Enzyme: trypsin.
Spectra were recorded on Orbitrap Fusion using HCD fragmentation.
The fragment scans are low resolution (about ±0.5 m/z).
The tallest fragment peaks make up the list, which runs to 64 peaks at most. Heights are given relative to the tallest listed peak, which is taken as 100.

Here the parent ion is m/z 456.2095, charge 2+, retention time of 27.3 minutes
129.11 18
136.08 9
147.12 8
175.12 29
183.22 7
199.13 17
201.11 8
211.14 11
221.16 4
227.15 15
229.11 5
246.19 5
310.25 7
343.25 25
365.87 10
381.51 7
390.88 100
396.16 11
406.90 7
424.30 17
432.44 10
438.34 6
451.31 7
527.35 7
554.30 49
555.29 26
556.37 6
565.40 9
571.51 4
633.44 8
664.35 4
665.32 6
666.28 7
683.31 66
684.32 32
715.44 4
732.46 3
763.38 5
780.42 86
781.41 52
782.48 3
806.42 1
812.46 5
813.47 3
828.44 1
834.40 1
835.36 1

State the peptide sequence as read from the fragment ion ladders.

Precursor neutral mass is 910.404 Da (m/z 456.2095, charge state 2+).

y series from the C-terminal end, starting value H2O + H+ (19.018):
y1 175.12: +156.10 = R
y3 451.31: +276.19 = maybe E + F, or E + M(+15.99), or L/I + Y; order not shown
y4 554.30: +102.99 = C
y5 683.31: +129.01 = E
y6 780.42: +97.11 = P
MH+ minus the last y ion: 130.99 = M

The steps fix MPEC[276.19]R, where a mass stands for residues that they leave open.

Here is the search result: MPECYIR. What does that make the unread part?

276.19: YI, 276.147 by calculation
Its calculated mass is 910.404 Da, and the precursor gives 910.404.

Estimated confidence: firm
Assigned peaks:
Y immonium: 136.08
y1: 175.12
a2: 201.11
b2-H2O: 211.14
b2: 229.11
y6++: 390.88
y3: 451.31
y4: 554.30
y5-H2O: 665.32
y5-NH3: 666.28
y5: 683.31
y5 13C: 684.32
y6-NH3: 763.38
y6: 780.42
y6 13C: 781.41